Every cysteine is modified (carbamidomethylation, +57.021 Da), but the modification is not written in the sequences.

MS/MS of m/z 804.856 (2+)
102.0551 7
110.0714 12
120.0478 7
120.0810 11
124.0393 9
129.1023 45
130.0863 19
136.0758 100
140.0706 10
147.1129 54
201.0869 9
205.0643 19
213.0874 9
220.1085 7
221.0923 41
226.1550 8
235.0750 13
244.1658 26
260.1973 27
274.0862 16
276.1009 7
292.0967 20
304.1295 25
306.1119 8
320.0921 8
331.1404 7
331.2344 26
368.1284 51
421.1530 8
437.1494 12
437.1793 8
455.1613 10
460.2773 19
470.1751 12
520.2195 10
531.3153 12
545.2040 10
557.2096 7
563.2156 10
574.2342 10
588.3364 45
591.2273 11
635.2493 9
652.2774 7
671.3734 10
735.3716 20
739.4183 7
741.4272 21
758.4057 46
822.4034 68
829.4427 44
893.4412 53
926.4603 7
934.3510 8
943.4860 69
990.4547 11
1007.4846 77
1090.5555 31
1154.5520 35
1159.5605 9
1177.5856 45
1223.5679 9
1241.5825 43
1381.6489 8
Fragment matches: 147.1129: y1+ +K | 260.1973: y2+ +I | 331.2344: y3+ +A | 460.2773: y4+ +E | 531.3153: y5+ +A | 588.3364: y6+ +G | 735.3716: y7+ +M[+15.9949] | 822.4034: y8+ +S | 893.4412: y9+ +A | 1007.4846: y10+ +N | 1154.5520: y11+ +F | 1241.5825: y12+ +S | 221.0923: b2+ +YG | 368.1284: b3+ +M[+15.9949] | 455.1613: b4+ +S | 129.1023: y1-H2O+ | 130.0863: y1-NH3+ | 671.3734: y7-CH4SO+ | 758.4057: y8-CH4SO+ | 829.4427: y9-CH4SO+ | 943.4860: y10-CH4SO+ | 990.4547: y10-NH3+ | 1090.5555: y11-CH4SO+ | 1177.5856: y12-CH4SO+ | 1223.5679: y12-H2O+ | 1381.6489: y14-CH4SO+ | 304.1295: b3-CH4SO+ | 437.1494: b4-H2O+ | 652.2774: b6-CH4SO+ | 201.0869: internal AE | 205.0643: internal GM[+15.9949] | 235.0750: internal M[+15.9949]S | 274.0862: internal GM[+15.9949]S-H2O | 276.1009: internal M[+15.9949]GA | 292.0967: internal GM[+15.9949]S | 306.1119: internal ASM[+15.9949] | 102.0551: imm. E | 120.0810: imm. F | 136.0758: imm. Y
Peptide candidates:
1. YGM[+15.9949]SFNASM[+15.9949]GAEAIK [0.99]
Modifications: oxidation on M3 and oxidation on M9; Formula: C68H105N17O24S2; Neutral mass: 1607.697 Da; Residues the ladder does not order: Y1-G2

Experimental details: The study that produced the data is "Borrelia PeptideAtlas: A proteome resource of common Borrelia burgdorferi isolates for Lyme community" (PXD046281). The analysed material came from Borreliella burgdorferi. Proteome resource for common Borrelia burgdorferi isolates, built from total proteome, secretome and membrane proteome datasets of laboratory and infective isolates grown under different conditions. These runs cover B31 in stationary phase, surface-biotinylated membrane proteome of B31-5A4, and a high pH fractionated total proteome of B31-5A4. Experimental condition: run type: fraction series; strain: B31-5A4; extract: total proteome, high pH reversed-phase fractionation; fraction: fraction 13.